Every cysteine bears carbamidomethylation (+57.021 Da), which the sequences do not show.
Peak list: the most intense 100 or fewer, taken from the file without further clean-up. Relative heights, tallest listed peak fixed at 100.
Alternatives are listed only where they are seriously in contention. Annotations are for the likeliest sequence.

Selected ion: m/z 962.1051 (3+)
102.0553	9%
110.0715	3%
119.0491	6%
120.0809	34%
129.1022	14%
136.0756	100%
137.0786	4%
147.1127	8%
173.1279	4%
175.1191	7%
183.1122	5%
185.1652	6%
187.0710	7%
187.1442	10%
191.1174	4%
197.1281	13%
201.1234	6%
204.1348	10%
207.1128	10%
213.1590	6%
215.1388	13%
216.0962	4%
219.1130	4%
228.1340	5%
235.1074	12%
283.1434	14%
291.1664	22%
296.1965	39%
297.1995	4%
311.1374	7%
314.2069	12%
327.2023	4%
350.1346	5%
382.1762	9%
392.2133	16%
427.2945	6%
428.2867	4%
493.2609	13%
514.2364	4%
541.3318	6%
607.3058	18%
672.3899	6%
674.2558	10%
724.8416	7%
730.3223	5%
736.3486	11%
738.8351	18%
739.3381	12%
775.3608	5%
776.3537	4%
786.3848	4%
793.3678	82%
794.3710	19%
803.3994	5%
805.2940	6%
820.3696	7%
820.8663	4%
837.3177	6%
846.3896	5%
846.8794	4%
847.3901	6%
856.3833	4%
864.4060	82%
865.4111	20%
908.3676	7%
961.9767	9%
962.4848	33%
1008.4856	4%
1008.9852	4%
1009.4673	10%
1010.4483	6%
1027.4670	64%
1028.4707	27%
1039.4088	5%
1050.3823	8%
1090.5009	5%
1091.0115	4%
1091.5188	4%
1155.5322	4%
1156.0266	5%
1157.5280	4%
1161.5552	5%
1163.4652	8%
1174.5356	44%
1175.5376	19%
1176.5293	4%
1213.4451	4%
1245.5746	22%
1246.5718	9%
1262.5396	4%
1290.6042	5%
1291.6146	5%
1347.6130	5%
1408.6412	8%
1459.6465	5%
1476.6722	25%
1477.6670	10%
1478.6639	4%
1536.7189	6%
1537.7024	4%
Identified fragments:
- imm(E), 102.0553
- imm(F), 120.0809
- y1-H2O+, 129.1022
- imm(Y), 136.0756
- imm(Y) isotope, 137.0786
- y1+, 147.1127
- int. TV-CO, 173.1279
- int. TV-H2O, 183.1122
- int. VL-CO, 185.1652
- int. EG, 187.0710
- a2+, 187.1442
- int. AF-CO, 191.1174
- b2-H2O+, 197.1281
- int. TV, 201.1234
- y2+, 204.1348
- int. YA-CO, 207.1128
- int. VL, 213.1590
- b2+, 215.1388
- int. NT, 216.0962
- int. AF, 219.1130
- int. LN, 228.1340
- int. YA, 235.1074
- int. FY-CO, 283.1434
- y3+, 291.1664
- b3-H2O+, 296.1965
- b3-H2O+ isotope, 297.1995
- int. FY, 311.1374
- b3+, 314.2069
- int. VLN, 327.2023
- int. GEY, 350.1346
- int. YAF, 382.1762
- y4+, 392.2133
- b4+, 427.2945
- y5+, 493.2609
- y10++, 514.2364
- b5+, 541.3318
- y6+, 607.3058
- b13-NH3++, 730.3223
- y7+, 736.3486
- b13++, 738.8351
- b13++ isotope, 739.3381
- y8-H2O+, 775.3608
- b7-NH3+, 786.3848
- y8+, 793.3678
- y8+ isotope, 794.3710
- b14++, 820.3696
- b14++ isotope, 820.8663
- y9-H2O+, 846.3896
- b15-H2O++, 846.8794
- y9-NH3+, 847.3901
- y9+, 864.4060
- y9+ isotope, 865.4111
- y10-H2O+, 1009.4673
- y10-NH3+, 1010.4483
- y10+, 1027.4670
- y10+ isotope, 1028.4707
- b10+, 1161.5552
- y11+, 1174.5356
- y11+ isotope, 1175.5376
- y12+, 1245.5746
- y12+ isotope, 1246.5718
- b11+, 1290.6042
- b11+ isotope, 1291.6146
- b12+, 1347.6130
- y13+, 1408.6412
- b13-NH3+, 1459.6465
- b13+, 1476.6722
- b13+ isotope, 1477.6670
- b13+ 2nd isotope, 1478.6639
Candidates:
* LTVLNMMKDDEGEYAFYAGENTTSGK (confidence 99%)
Modifications: none
Calculated mass: 2883.2943 Da
Matched intensity: 84%
Bonds covered: 20 of 25
Source protein: Titin (Ttn, A2ASS6)
Protein positions: 2595-2620
Taxon: Mus musculus
Residues the ladder does not order: L1-T2, M6-D10

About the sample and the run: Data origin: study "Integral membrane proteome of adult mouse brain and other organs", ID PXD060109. Taxonomy: Mus musculus. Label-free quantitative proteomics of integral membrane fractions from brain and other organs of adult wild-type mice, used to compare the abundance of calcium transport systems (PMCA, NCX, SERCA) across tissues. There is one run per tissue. Experimental condition: genotype: wild type; material: skeletal muscle; extract: integral membrane fraction (carbonate-extracted); time: adult. Digestion of the proteins employed trypsin.